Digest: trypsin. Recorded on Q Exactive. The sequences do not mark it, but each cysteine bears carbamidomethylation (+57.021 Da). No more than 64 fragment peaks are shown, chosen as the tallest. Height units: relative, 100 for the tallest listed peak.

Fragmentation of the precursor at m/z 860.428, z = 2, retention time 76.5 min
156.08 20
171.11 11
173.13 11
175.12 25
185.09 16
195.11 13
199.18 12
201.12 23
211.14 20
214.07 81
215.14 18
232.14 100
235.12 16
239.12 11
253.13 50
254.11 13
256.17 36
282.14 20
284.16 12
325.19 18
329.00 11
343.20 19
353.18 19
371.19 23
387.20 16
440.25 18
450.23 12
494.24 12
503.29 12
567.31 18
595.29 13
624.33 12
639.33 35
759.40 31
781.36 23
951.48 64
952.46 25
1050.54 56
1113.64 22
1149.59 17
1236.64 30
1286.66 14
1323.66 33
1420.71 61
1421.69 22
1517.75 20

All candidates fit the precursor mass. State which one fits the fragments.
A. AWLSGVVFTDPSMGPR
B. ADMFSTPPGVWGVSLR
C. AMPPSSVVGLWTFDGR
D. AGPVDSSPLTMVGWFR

Option C.

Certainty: 0.99
Peak labels: 171.11 internal GL, 175.12 y1, 185.09 internal PS, 195.11 internal PP, 232.14 y2, 256.17 internal VVG, 343.20 internal SVVG, 494.24 y4, 567.31 internal PPSSVV, 595.29 y5, 759.40 y14++, 781.36 y6, 951.48 y8, 1050.54 y9, 1149.59 y10, 1236.64 y11, 1323.66 y12, 1420.71 y13, 1517.75 y14